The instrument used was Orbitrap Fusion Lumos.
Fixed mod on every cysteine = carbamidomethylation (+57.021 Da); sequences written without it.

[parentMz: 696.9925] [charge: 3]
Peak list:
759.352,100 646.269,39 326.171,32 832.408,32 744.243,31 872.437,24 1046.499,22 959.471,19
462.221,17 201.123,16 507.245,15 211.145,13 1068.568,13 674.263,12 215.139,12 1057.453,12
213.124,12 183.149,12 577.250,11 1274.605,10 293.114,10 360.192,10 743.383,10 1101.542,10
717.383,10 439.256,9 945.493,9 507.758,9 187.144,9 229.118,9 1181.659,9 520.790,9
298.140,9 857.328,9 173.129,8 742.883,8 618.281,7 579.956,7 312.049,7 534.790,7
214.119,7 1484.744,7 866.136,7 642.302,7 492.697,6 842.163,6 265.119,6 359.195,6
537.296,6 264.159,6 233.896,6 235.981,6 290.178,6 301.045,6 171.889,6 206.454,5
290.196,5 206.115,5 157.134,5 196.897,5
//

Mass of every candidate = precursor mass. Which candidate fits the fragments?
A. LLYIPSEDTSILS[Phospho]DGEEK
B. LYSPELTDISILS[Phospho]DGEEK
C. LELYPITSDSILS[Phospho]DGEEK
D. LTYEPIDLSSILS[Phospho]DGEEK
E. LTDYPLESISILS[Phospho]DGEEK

D. Compare the matched b and y ions: 5 for A, 5 for B, 5 for C, 10 for D and 7 for E.

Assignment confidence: 0.99
Peak annotations:
y(4)	462.22
y(5)	577.25
y(6)	744.24
y(7)	857.33
y(9)	1057.45
b(2)	215.14
b(4)	507.25
b(6)	717.38
b(7)	832.41
b(8)	945.49
y(6)-H3PO4	646.27
y(7)-H3PO4	759.35
y(8)-H3PO4	872.44
y(9)-H3PO4	959.47
y(10)-H3PO4	1046.50
y(12)-H3PO4	1274.61
y(14)-H3PO4	1484.74
y(14)-H3PO4²⁺	742.88
b(3)-H2O	360.19
b(10)-H2O	1101.54
a(2)	187.14
int LS-CO	173.13
int PI-CO	183.15
int LS	201.12
int PI	211.15
int ID	229.12
int TY	265.12
int YE	293.11
int PID	326.17
int PIDL	439.26
y(14)-H3PO4²⁺ 13C	743.38